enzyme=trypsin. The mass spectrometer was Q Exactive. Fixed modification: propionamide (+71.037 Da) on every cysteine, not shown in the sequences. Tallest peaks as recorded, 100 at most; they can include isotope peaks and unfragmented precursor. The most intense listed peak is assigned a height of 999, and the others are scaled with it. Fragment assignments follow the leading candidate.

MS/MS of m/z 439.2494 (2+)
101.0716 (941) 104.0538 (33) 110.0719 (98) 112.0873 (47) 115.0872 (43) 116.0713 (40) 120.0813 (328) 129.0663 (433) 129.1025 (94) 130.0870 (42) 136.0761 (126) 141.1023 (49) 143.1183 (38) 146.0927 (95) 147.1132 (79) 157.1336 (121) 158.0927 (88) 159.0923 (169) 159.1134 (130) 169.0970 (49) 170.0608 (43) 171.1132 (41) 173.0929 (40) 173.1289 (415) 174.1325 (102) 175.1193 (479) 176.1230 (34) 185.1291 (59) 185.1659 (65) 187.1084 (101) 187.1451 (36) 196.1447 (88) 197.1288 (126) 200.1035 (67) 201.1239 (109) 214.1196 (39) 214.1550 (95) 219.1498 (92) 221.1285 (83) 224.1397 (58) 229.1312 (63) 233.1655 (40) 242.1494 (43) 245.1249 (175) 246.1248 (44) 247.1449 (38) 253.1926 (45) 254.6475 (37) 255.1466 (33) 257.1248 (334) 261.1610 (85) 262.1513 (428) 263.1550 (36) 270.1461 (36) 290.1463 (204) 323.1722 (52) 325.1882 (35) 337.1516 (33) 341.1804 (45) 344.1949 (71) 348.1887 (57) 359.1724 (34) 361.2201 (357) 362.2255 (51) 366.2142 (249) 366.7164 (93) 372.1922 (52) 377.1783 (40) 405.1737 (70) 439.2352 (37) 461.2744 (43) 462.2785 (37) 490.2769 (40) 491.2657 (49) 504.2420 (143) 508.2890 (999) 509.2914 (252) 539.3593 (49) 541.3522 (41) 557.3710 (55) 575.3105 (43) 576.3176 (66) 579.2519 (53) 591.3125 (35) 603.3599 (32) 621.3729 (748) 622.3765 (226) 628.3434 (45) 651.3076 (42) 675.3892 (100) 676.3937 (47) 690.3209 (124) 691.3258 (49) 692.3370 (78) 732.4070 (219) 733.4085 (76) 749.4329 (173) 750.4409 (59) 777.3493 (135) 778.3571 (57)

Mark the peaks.
- y1 +R, 175.1193
- y2 +S, 262.1513
- y3 +V, 361.2201
- y4 +F, 508.2890
- y4²⁺, 254.6475
- y5 +L, 621.3729
- y6 +Q, 749.4329
- b2 +GA, 129.0663
- b3 +Q, 257.1248
- y1-NH3, 158.0927
- y2-NH3, 245.1249
- y3-NH3, 344.1949
- y4-H2O, 490.2769
- y4-NH3, 491.2657
- y5-H2O, 603.3599
- y6-NH3, 732.4070
- y6-H2O²⁺, 366.2142
- a2, 101.0716
- a3, 229.1312
- int. VS-CO, 159.1134
- int. VS-H2O, 169.0970
- int. VS, 187.1084
- int. AQ, 200.1035
- int. QL-CO, 214.1550
- int. FV-CO, 219.1498
- int. LF-CO, 233.1655
- int. QL, 242.1494
- int. FV, 247.1449
- int. LF, 261.1610
- imm(R-NH3), 112.0873
- imm(F), 120.0813
- y1+i, 176.1230
- y2+i, 263.1550
- y3+i, 362.2255
- y6-H2O²⁺+i, 366.7164
- y4+i, 509.2914
- y5+i, 622.3765
- y6-NH3+i, 733.4085
- y6+i, 750.4409

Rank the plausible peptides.
GAQLFVSR - very high

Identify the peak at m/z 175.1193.
m/z 175.1193 corresponds to y1, i.e. the last residue (R), charge 1+.